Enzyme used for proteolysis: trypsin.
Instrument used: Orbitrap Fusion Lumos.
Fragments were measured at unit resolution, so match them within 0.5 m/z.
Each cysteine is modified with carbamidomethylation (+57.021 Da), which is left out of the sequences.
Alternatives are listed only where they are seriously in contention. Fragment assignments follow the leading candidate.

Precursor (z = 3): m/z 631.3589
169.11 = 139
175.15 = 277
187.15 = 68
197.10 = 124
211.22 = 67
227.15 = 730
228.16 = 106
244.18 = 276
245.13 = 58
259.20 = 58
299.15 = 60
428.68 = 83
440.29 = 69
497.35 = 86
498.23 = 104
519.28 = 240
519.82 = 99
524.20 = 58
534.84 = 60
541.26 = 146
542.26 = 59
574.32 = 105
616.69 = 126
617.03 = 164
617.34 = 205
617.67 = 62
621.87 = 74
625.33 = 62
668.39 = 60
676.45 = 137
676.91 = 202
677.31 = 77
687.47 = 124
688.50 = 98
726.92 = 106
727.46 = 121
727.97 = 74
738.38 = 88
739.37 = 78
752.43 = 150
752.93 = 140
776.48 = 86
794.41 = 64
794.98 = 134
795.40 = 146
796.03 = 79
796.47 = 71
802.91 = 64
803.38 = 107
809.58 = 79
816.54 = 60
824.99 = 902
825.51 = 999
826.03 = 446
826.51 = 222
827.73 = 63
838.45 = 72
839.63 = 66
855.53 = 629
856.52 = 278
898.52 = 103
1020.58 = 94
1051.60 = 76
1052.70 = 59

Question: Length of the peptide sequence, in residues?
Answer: 17 residues long.

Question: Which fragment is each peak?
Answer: 175.15 [y1] | 574.32 [y5] | 687.47 [y6] | 855.53 [y8] | 428.68 [y8++] | 534.84 [y10++] | 676.45 [y12++] | 726.92 [y13++] | 776.48 [y14++] | 824.99 [y15++] | 244.18 [b2] | 440.29 [b4] | 541.26 [b5] | 519.28 [b9++] | 752.43 [b14++] | 497.35 [y9-H2O++] | 1051.60 [y10-NH3] | 227.15 [b2-NH3] | 1020.58 [b9-NH3] | 542.26 [b5 13C] | 856.52 [y8 13C] | 1052.70 [y10-NH3 13C]

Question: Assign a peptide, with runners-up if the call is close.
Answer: SRPVTPWGRPALGQLTR [0.99]

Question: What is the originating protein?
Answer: Large ribosomal subunit protein uL2c (rpl2, Q8HTL2), residues 246 to 262.

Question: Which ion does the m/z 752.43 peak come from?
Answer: Ion: b14++. m/z: 752.43. Corresponds to the first 14 residues (SRPVTPWGRPALGQ), charge 2+.

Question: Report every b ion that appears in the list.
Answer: b2, b4, b5, b9 and b14.